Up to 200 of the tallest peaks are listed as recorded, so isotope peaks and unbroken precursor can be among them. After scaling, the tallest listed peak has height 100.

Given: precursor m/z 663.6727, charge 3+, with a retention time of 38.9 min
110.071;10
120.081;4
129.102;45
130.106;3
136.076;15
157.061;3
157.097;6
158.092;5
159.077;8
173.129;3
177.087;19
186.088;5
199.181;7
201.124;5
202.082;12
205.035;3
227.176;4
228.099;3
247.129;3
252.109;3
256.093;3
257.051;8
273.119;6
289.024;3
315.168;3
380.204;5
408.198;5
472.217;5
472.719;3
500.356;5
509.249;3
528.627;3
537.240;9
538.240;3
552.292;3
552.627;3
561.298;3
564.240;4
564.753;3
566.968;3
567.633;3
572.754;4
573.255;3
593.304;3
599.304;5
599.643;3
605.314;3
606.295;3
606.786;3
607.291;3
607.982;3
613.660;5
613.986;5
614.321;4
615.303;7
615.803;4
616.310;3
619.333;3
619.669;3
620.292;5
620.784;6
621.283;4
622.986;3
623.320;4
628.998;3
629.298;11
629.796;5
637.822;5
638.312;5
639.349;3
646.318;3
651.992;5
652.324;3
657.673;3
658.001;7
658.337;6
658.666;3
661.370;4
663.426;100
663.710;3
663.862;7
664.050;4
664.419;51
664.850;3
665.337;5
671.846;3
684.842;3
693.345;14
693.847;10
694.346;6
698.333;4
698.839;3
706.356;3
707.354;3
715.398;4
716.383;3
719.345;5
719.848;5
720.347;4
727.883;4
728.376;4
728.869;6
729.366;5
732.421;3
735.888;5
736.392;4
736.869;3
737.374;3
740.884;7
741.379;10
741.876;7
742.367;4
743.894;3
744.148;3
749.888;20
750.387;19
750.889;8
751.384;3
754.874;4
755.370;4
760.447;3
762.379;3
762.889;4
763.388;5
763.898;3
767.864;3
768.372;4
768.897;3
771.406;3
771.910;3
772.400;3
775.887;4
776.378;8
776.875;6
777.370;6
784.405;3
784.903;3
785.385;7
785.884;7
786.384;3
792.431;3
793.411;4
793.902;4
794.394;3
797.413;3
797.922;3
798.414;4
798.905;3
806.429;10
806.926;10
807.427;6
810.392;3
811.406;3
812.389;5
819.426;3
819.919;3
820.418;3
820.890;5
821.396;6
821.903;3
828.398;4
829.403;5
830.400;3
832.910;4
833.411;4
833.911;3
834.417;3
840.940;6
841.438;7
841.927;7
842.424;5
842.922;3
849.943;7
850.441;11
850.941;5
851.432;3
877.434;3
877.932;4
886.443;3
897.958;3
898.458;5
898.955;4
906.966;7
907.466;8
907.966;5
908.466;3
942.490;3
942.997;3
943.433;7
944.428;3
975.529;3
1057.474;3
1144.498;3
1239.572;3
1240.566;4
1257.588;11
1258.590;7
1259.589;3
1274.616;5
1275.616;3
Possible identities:
1. GVNHEKYDNSLKIISNAS (almost certain)
PTMs: none | Explained intensity: 47% | Bond coverage: 15 of 17 | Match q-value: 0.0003 | Source protein: Glyceraldehyde-3-phosphate dehydrogenase (GAPDH, P04406) | Order not fixed by the main ion series: G1-V2, N3-H4
Fragment annotation:
ion	m/z
y2	177.087
y7	732.421
b2	157.097
b4	408.198
b5	537.240
b6	665.337
b7	828.398
b8	943.433
b8 2+	472.217
b9	1057.474
b10	1144.498
b10 2+	572.754
b11	1257.588
b11 2+	629.298
b12 2+	693.345
b13 2+	749.888
b14 2+	806.429
b15 2+	849.943
b16 2+	906.966
b17 2+	942.490
y2-H2O	159.077
y3-H2O	273.119
y7-NH3	715.398
y15-NH3 2+	851.432
b7-H2O	810.392
b10-NH3 2+	564.240
b11-H2O	1239.572
b11-NH3	1240.566
b11-H2O 2+	620.292
b11-NH3 2+	620.784
b13-H2O 2+	740.884
b13-NH3 2+	741.379
b14-NH3 2+	797.922
b15-H2O 2+	840.940
b16-H2O 2+	897.958
b16-NH3 2+	898.458
a2	129.102
a4	380.204
a5	509.249
precursor-H2O 3+	657.673
precursor-NH3 3+	658.001
internal NA-CO	158.092
internal SL-CO	173.129
internal NA	186.088
internal II-CO	199.181
internal SL	201.124
internal NS	202.082
internal II	227.176
internal NH	252.109
internal NSL	315.168
imm(H)	110.071
imm(Y)	136.076
a2 iso1	130.106
b8 2+ iso1	472.719
b5 iso1	538.240
b10 2+ iso1	573.255
b11-NH3 2+ iso1	621.283
b11 2+ iso1	629.796
precursor-NH3 3+ iso1	658.337
precursor-NH3 3+ iso2	658.666
b12 2+ iso1	693.847
b12 2+ iso2	694.346
b13-NH3 2+ iso1	741.876
b13 2+ iso1	750.387
b13 2+ iso2	750.889
b13 2+ iso3	751.384
b14 2+ iso1	806.926
b14 2+ iso2	807.427
b15-H2O 2+ iso1	841.438
b15 2+ iso1	850.441
b15 2+ iso2	850.941
b16-NH3 2+ iso1	898.955
b16 2+ iso1	907.466
b16 2+ iso2	907.966
b16 2+ iso3	908.466
b17 2+ iso1	942.997
b8 iso1	944.428
b11 iso1	1258.590
b11 iso2	1259.589

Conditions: Organisms in this study: Escherichia coli and Homo sapiens. The experiment did not involve protease digestion of the sample. Acquired on Orbitrap Exploris 480 with HCD.